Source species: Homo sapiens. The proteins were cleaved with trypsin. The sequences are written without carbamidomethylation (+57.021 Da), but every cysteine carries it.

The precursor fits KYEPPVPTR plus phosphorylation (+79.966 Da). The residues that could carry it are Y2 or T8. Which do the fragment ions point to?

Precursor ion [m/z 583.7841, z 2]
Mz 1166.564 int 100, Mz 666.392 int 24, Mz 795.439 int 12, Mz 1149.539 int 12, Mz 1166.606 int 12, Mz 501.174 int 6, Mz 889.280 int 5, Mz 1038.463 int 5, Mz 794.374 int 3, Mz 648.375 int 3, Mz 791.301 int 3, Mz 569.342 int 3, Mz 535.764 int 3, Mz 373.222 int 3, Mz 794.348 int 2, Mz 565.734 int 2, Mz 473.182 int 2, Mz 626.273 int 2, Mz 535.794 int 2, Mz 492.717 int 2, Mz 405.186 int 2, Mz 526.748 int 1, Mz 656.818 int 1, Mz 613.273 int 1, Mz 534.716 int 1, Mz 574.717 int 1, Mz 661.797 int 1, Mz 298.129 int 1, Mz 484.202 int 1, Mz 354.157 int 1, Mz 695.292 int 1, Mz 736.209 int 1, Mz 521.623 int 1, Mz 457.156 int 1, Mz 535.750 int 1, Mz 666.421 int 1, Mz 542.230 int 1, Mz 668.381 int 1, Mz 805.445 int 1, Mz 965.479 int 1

The site is Y2: KY(+79.97)EPPVPTR. A modification at Y2 accounts for b3 at 501.174, y6 at 666.392 and y7 at 795.439, whereas one at T8 does not.

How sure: 0.99
Labelled peaks:
1166.56,precursor
666.39,y6
795.44,y7
501.17,b3
1038.46,y8
648.38,y6-H2O
569.34,y5
373.22,y3
794.35,b6
473.18,a3
695.29,b5